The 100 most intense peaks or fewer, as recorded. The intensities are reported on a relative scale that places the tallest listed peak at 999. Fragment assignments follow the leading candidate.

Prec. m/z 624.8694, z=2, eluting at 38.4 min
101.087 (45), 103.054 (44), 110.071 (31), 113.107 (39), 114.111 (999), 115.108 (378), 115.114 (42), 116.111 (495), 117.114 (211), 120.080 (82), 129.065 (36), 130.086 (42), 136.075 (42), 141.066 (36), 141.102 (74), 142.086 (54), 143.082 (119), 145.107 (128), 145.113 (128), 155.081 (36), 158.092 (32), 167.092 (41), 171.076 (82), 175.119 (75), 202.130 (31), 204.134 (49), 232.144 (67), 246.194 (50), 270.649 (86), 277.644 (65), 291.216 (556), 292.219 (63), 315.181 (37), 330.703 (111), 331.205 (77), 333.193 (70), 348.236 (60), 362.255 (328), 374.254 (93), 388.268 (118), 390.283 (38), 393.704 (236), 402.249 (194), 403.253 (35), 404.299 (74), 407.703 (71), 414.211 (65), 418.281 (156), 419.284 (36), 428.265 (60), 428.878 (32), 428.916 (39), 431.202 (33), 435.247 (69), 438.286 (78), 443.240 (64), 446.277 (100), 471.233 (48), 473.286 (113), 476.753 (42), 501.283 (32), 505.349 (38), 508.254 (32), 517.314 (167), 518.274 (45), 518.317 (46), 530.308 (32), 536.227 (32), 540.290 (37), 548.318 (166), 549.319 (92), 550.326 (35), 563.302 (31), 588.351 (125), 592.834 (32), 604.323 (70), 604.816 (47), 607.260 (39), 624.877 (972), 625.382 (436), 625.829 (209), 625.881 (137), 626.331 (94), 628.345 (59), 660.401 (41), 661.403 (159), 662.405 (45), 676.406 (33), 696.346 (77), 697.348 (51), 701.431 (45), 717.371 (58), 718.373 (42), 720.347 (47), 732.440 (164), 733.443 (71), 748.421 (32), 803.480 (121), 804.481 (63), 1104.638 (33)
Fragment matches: 114.111 tag reporter, 624.877 precursor++, 291.216 y1, 116.111 tag reporter, 625.382 precursor++ iso1, 115.108 tag reporter, 362.255 y2, 117.114 tag reporter, 402.249 y6++, 517.314 b4, 548.318 y3, 732.440 y5, 661.403 y4, 418.281 a3, 625.881 precursor++ iso2, 588.351 b5, 803.480 y6, 446.277 b3, 549.319 y3 iso1, 733.443 y5 iso1, 333.193 b2, 232.144 b1, 292.219 y1 iso1, 804.481 y6 iso1, 428.265 b3-H2O, 518.317 b4 iso1, 701.431 b6, 662.405 y4 iso1, 115.114 tag reporter, 315.181 b2-H2O, 419.284 a3 iso1, 550.326 y3 iso2, 530.308 y3-H2O
Best hit: [iTRAQ4plex]-STIAALE[Carbamidomethyl]AK[iTRAQ4plex] [strong, 90%]
Modifications: an iTRAQ 4-plex tag on the N-terminus, carbamidomethylation on E7 and an iTRAQ 4-plex tag on K9 | Molecular formula: C49[13C]6H97N13[15N]2O17 | Mass error: -6.9 ppm | Cleavages seen: 8 of 8 | Measured neutral mass: 1247.724 Da | Residues the ladder does not order: none

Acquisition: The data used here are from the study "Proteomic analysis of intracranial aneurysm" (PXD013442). Sampled organism(s): Homo sapiens. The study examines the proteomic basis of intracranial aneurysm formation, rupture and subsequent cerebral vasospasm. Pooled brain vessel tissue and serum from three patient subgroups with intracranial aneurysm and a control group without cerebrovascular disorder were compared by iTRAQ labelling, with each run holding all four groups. Recorded for this sample: material: brain vessel tissue; groups in itraq mix: control and three intracranial aneurysm subgroups (pooled). Digestion was done with trypsin. Instrument: LTQ Orbitrap; fragmentation: HCD.